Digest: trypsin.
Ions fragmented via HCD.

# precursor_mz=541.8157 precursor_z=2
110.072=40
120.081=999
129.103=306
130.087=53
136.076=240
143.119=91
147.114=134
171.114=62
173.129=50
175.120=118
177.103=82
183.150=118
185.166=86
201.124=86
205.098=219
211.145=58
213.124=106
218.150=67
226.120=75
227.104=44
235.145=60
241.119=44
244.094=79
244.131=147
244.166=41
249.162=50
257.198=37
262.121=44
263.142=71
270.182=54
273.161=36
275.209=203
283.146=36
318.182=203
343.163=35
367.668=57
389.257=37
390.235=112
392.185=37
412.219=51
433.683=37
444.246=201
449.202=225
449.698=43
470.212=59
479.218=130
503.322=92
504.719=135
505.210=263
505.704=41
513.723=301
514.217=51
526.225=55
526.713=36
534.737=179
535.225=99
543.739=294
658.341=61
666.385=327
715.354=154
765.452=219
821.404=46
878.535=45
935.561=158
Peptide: FGLVYIDKK [confident]
Chemical formula: C53H83N11O13
Calculated monoisotopic mass: 1081.6172 Da
Error: -0.3 ppm
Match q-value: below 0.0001
Measured neutral mass: 1081.617 Da
Stretches of unproven order: none
Peak annotations:
mz,ion
120.081,imm F
666.385,y5
129.103,y1-H2O
136.076,imm Y
765.452,y6
205.098,b2
275.209,y2
318.182,b3
935.561,y8
147.114,y1
390.235,y3
503.322,y4
177.103,a2
270.182,int GLV
130.087,y1-NH3
878.535,y7
392.185,int YID
257.198,y2-H2O